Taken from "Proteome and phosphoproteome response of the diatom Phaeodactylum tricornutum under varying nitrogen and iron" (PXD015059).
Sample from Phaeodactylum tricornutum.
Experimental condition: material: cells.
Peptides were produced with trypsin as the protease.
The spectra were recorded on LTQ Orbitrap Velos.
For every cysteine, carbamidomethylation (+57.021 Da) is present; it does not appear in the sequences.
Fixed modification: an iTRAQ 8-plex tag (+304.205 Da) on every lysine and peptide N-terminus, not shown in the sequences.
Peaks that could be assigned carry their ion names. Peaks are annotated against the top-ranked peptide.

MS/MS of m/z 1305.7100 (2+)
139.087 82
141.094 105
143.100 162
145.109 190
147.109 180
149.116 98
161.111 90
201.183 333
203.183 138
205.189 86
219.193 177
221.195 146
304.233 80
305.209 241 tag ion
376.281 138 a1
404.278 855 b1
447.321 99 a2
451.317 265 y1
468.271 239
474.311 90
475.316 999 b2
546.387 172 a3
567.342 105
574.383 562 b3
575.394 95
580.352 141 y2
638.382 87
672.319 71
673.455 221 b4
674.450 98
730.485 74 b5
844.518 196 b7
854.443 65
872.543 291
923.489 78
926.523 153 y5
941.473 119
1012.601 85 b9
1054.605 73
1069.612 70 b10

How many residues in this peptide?
The peptide is 21 residues long.

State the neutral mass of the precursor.
In daltons, 2609.405, from (m/z − 1.00728) × 2.

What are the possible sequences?
* VAVVGGGPAGACAAEIFAQEK [confident]

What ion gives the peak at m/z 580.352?
For m/z 580.352, the assignment is y2: the last 2 residues (EK), charge 1+.

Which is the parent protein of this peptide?
FAD-binding domain-containing protein (PTTT1_LOCUS1494, A0A8J9WYH3), residues 42 to 62.

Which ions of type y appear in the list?
y1, y2 and y5.